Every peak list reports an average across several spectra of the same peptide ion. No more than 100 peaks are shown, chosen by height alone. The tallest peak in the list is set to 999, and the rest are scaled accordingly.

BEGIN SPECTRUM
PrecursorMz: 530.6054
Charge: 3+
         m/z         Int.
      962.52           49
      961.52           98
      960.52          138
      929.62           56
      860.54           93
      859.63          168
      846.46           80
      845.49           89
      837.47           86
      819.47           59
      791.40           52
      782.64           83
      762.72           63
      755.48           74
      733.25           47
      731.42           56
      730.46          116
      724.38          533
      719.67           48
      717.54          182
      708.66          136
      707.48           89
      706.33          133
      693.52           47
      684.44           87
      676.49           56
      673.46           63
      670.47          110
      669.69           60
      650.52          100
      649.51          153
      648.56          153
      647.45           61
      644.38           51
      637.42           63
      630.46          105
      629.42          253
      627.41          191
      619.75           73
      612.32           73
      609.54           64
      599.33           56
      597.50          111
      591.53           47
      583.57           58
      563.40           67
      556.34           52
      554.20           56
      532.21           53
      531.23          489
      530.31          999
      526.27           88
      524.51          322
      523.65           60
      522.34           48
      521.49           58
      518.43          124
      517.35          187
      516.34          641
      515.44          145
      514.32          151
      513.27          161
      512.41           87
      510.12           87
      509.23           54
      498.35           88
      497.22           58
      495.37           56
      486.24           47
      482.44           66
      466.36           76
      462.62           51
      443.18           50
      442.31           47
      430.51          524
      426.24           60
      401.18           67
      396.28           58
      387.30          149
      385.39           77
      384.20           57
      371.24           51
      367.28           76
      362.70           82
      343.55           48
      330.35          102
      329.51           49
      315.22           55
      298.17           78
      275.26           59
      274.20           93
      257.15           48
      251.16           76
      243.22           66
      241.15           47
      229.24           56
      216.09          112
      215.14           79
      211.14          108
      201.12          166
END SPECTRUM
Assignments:
mz,ion
201.12,a2
211.14,b2-H2O
257.15,y2-NH3
274.20,y2
298.17,b3-H2O
387.30,y3
426.24,b4-H2O
430.51,b8++
498.35,y4-H2O
513.27,b5-H2O
516.34,y4
517.35,y4 isotope
524.51,prec-H2O+++
629.42,y5
630.46,y5 isotope
730.46,y6
731.42,y6 isotope
845.49,y7
960.52,y8
Candidate: EVSQSVDDTIELVR (0.99)
Molecular formula: C66H112N18O27 | Calculated monoisotopic mass: 1588.7944 Da | Matched intensity: 29% | Organism: Escherichia coli | Order taken from the database: E1-V6, V13-R14

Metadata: Taxonomy: Escherichia coli. Fragmentation mode: HCD. Low-resolution MS/MS; allow 0.5 m/z on fragment masses.